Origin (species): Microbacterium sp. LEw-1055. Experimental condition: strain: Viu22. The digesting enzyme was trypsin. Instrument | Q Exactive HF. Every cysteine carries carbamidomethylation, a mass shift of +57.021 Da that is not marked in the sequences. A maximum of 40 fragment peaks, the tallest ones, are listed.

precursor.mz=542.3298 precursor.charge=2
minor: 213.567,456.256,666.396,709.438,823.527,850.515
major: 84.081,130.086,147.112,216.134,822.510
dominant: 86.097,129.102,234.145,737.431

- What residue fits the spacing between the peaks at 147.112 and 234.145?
  Observed difference: 87.033. Matching residue: serine (S). Residue mass: 87.032.

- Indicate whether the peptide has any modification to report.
  No, none.

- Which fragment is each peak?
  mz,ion
147.112,y1
234.145,y2
456.256,b4
666.396,b6
737.431,b7
850.515,b8
129.102,y1-H2O
130.086,y1-NH3
216.134,y2-H2O
709.438,a7
84.081,Imm-K-NH3
86.097,Imm-L/I

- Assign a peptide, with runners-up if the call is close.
  AREVPLAISK
Reliability: 0.99
Competing matches: none close

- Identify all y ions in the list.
  y1 and y2.

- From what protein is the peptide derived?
  Small ribosomal subunit protein uS5 (rpsE, A0A147EWL0, Microbacterium testaceum), residues 98 to 107 (not unique: other genes encoding it, 1).

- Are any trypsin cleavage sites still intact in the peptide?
  Cleavage did not occur after R2; the total is 1.